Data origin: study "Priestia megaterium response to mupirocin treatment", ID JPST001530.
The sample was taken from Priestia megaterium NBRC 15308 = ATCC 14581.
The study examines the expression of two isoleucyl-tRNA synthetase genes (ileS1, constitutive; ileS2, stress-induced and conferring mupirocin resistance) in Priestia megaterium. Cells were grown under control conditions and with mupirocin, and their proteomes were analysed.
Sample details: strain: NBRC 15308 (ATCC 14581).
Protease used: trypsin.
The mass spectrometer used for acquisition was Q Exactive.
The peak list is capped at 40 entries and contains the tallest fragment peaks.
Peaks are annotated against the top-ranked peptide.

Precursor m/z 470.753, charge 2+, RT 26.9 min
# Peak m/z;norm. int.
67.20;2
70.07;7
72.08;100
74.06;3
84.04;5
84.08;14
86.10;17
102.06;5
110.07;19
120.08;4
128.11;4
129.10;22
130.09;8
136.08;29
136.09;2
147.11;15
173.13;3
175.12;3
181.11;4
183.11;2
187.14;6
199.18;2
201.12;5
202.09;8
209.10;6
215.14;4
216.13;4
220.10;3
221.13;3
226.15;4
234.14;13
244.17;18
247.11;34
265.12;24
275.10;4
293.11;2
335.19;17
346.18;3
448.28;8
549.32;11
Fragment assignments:
- 72.08: imm(V)
- 136.08: imm(Y)
- 265.12: a2
- 129.10: y1-H2O
- 335.19: y3
- 86.10: imm(L/I)
- 147.11: y1
- 84.08: imm(K-NH3)
- 234.14: y2
- 549.32: y5
- 448.28: y4
- 130.09: y1-NH3
- 187.14: int TL-CO
- 84.04: imm(E-H2O)
- 102.06: a1
- 201.12: int VT
- 275.10: b2-H2O
- 216.13: y2-H2O
- 215.14: int TL
- 173.13: int VT-CO
- 74.06: imm(T)
- 183.11: int VT-H2O
- 293.11: b2
Hits:
1. EYVTLTSK, 0.99
Modified residues: none; Calculated monoisotopic mass: 939.4913 Da; Cleavages seen: 6 of 7; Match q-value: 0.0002; Protein match: Metal-dependent carboxypeptidase (BG04_3741, A0A0B6ASM7); Location: 109-116; Taxon: Priestia megaterium